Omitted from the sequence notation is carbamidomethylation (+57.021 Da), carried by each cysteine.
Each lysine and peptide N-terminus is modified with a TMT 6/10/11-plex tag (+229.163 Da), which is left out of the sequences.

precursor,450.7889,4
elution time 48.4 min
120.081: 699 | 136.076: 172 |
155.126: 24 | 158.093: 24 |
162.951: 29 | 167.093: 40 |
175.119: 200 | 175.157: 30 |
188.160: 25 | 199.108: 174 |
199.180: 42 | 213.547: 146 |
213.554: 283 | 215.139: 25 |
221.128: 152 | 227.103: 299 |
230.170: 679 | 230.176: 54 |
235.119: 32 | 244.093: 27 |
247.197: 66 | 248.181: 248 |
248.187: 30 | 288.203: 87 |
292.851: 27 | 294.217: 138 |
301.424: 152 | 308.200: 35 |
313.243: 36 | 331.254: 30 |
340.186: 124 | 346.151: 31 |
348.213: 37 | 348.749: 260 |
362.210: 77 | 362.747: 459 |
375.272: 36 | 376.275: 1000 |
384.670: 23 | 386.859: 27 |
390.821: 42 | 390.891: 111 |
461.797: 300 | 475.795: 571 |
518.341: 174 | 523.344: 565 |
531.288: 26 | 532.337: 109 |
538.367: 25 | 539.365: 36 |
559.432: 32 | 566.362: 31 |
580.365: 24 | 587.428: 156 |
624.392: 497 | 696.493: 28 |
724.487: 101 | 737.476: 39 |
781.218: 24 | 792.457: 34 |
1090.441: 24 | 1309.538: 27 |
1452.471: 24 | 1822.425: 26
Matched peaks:
m/z 120.08: imm. F
m/z 199.11: int(PE-CO)
m/z 215.14: int(IT)
m/z 227.10: int(PE)
m/z 230.17: tag ion
m/z 235.12: int(HP)
m/z 294.22: b1++
m/z 340.19: int(PEL)
m/z 362.21: int(ITF)
m/z 362.75: b2++
m/z 376.28: y1
m/z 475.80: b4++
m/z 523.34: y2
m/z 532.34: b5++
m/z 559.43: a1
m/z 580.37: b6-NH3++
m/z 587.43: b1
m/z 624.39: y3
m/z 696.49: a2
m/z 724.49: b2
m/z 737.48: y4
Top hit: KHPELITFK 0.99
Calculated mass: 1799.1278 Da | Error: -0.7 ppm | Share of listed intensity explained: 64% | Source protein: TBC1 domain family member 23 (Tbc1d23, Q8K0F1) | Position in protein: 634-642 | Precursor neutral mass: 1799.126 Da | Residues whose order the peaks leave open: P3-E4

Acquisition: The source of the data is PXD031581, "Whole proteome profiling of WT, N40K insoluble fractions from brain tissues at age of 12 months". Taxonomy: Mus musculus. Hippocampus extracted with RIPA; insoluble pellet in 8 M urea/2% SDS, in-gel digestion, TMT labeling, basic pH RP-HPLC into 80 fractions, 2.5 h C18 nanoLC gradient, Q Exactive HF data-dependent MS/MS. Enzymatic digestion was performed using trypsin. Note that the data were acquired on Q Exactive HF with HCD fragmentation.